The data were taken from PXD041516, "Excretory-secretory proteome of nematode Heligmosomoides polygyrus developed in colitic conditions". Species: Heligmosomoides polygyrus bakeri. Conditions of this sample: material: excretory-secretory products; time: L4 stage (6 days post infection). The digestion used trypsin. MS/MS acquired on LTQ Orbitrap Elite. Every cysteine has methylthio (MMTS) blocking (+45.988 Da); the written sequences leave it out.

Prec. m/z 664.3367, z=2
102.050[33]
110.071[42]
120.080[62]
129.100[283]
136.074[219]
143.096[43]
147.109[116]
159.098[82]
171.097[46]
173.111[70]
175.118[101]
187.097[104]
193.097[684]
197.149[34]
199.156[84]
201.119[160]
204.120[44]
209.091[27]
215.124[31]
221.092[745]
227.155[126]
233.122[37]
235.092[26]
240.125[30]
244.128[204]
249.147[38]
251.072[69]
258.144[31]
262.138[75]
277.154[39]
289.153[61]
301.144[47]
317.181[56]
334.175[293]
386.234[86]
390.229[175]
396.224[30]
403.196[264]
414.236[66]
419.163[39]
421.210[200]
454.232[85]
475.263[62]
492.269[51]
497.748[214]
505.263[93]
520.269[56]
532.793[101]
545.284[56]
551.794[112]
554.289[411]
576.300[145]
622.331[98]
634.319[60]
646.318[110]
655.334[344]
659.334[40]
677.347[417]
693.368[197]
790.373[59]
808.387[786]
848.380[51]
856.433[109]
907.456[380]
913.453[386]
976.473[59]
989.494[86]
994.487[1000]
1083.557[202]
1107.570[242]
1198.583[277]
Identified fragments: 262.14 -> y2 +DK | 505.26 -> y4 +DK | 576.30 -> y5 +A | 677.35 -> y6 +T | 808.39 -> y7 +M | 907.46 -> y8 +V | 454.23 -> y8^2+ | 994.49 -> y9 +S | 497.75 -> y9^2+ | 1107.57 -> y10 +L | 554.29 -> y10^2+ | 221.09 -> b2 +GY | 334.18 -> b3 +L | 421.21 -> b4 +S | 129.10 -> y1-18 | 244.13 -> y2-18 | 659.33 -> y6-18 | 790.37 -> y7-18 | 976.47 -> y9-18 | 545.28 -> y10-18^2+ | 403.20 -> b4-18 | 193.10 -> a2 | 277.15 -> int YL | 136.07 -> immonium Y
Candidates, best first:
1. GYLSVMTADKDK: 90%
PTMs: none; Theoretical neutral mass: 1326.6490 Da; Matched intensity: 62%; Bonds covered: 8 of 11; Protein's organism: Heligmosomoides polygyrus; Order taken from the database: G1-Y2, D9-K10, D11-K12